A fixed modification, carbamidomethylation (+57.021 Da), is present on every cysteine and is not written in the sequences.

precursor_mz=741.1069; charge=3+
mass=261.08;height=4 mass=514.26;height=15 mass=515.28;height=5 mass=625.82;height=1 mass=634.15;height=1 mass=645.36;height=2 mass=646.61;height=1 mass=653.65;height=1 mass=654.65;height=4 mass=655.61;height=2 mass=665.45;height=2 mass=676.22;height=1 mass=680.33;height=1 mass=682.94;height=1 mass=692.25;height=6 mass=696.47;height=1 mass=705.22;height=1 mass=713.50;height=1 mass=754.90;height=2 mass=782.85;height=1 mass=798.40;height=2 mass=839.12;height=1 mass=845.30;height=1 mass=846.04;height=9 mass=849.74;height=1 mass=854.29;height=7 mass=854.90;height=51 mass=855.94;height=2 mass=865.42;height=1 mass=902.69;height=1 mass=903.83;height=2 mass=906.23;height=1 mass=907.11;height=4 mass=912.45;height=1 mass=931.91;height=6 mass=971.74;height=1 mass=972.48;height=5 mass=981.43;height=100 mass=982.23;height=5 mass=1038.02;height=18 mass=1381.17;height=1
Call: VSVLPLKLDVSDLKSIPGVIE, probability 90%
Modified residues: none
Monoisotopic mass: 2220.2981 Da
Mass error: +0.4 ppm
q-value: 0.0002
From protein: NADP-dependent 3-hydroxy acid dehydrogenase (SPAC521.03, Q9P7B4)
Measured neutral mass: 2220.299 Da
Labelled peaks: y2 at 261.08; y5 at 514.26; y5 13C at 515.28; b19³⁺ at 654.65; b20³⁺ at 692.25; b16²⁺ at 854.90; b18²⁺ at 931.91; b19²⁺ at 981.43; b20²⁺ at 1038.02

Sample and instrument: Source organism: Schizosaccharomyces pombe OY26. Experimental condition: strain: oy26; material: whole cell lysate; extract: in-gel digest with GluC. Digestion protease: Glu-C. Acquisition: CID on LTQ Orbitrap Elite. Expect fragment mass errors of up to 0.5 m/z.